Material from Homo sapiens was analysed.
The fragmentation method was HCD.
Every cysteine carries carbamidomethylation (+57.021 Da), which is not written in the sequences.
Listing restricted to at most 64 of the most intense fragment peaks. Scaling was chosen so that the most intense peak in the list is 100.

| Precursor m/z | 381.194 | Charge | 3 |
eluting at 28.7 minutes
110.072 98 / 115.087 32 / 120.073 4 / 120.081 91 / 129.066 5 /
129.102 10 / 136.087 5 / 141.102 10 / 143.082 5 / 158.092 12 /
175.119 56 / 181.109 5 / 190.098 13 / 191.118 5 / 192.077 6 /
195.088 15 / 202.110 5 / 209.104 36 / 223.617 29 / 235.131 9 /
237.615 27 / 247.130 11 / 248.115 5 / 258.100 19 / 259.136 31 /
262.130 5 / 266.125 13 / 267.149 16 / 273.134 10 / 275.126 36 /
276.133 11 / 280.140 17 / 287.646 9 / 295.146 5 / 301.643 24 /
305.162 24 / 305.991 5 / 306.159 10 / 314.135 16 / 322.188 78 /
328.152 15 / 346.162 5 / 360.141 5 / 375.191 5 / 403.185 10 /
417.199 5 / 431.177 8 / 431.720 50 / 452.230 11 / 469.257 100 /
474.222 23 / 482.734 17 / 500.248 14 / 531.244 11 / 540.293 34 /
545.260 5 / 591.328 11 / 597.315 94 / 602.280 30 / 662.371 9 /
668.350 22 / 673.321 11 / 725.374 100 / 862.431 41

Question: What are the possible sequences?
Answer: AAHHGAGAFFR
ID confidence: secure
Runners-up: none in contention

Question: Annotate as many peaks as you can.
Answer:
175.12: y1+
322.19: y2+
469.26: y3+
235.13: y3++
540.29: y4+
597.32: y5+
668.35: y6+
725.37: y7+
862.43: y8+
431.72: y8++
500.25: y9++
143.08: b2+
280.14: b3+
417.20: b4+
209.10: b4++
474.22: b5+
237.62: b5++
545.26: b6+
273.13: b6++
602.28: b7+
301.64: b7++
673.32: b8+
158.09: y1-NH3+
305.16: y2-NH3+
452.23: y3-NH3+
262.13: b3-H2O+
328.15: b8-H2O++
115.09: a2+
375.19: prec-H2O+++
129.07: internal-GA
195.09: internal-HG
247.13: internal-HH-CO
266.13: internal-HGA
267.15: internal-FF-CO
275.13: internal-HH
276.13: internal-GAF
295.15: internal-FF
346.16: internal-AHH
403.19: internal-AHHG
110.07: immonium H
120.08: immonium F